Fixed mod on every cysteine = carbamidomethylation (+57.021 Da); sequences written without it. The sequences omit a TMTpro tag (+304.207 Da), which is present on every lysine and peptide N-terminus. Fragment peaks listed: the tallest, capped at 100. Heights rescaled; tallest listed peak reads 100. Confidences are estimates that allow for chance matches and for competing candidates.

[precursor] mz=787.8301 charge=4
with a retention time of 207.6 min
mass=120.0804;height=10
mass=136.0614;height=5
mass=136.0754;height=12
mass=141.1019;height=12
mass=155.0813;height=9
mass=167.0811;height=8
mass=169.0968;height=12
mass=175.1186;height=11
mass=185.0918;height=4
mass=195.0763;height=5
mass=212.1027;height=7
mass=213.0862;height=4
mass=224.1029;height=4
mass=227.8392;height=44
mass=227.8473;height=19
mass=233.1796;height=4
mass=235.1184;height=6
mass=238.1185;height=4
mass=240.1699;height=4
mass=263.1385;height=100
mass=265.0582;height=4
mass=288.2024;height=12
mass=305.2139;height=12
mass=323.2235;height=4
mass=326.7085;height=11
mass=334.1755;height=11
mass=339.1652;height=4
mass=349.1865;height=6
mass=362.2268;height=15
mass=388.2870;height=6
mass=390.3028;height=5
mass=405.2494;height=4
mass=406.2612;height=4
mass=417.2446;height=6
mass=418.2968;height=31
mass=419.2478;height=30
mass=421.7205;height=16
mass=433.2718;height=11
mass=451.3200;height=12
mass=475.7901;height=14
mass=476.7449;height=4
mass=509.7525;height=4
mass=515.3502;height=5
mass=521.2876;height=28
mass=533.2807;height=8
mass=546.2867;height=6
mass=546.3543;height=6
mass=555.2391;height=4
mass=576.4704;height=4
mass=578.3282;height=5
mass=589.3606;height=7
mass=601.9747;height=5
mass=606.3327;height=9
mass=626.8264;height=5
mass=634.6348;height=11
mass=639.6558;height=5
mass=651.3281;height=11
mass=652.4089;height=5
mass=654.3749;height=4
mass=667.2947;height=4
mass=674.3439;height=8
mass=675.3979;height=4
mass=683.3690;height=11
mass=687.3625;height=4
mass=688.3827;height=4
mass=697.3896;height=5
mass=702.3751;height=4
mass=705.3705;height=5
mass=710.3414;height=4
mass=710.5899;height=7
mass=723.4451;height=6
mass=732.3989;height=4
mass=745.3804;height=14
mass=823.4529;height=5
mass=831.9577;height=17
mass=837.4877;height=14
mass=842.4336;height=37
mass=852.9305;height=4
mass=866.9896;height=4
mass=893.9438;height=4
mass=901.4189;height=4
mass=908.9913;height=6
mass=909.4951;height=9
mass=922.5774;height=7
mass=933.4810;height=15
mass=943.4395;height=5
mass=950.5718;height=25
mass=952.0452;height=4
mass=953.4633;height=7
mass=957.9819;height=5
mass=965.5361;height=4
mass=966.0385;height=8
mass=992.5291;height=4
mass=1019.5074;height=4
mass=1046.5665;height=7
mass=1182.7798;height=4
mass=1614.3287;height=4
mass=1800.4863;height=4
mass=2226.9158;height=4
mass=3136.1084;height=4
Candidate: TDPSLDLHS(+79.97)LS(+79.97)S(+79.97)AET(+79.97)QPAQEELR (98%)
PTMs: phosphorylation on S9, phosphorylation on S11, phosphorylation on S12 and phosphorylation on T15
Monoisotopic mass: 3147.2814 Da
Mass error: +3.2 ppm
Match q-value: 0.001
Precursor neutral mass: 3147.291 Da
Peak identities:
m/z 175.1186: y1
m/z 288.2024: y2
m/z 305.2139: whole tag
m/z 406.2612: b1
m/z 417.2446: y3
m/z 421.7205: y7(2+)
m/z 476.7449: y8-H2O(2+)
m/z 521.2876: b2
m/z 546.2867: y4
m/z 555.2391: int(PAQEE)
m/z 626.8264: b9-H3PO4(2+)
m/z 667.2947: y11-H2O(2+)
m/z 674.3439: y5
m/z 683.3690: b10-H3PO4(2+)
m/z 687.3625: b4-H2O
m/z 705.3705: b4
m/z 745.3804: y6
m/z 842.4336: y7
m/z 933.4810: b6
m/z 953.4633: y8-NH3
m/z 1046.5665: b7

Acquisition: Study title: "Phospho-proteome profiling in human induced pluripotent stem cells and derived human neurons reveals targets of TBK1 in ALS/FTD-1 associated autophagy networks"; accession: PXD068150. The biological source of the sample is Homo sapiens. The digesting enzyme was trypsin. The data were collected using HCD fragmentation.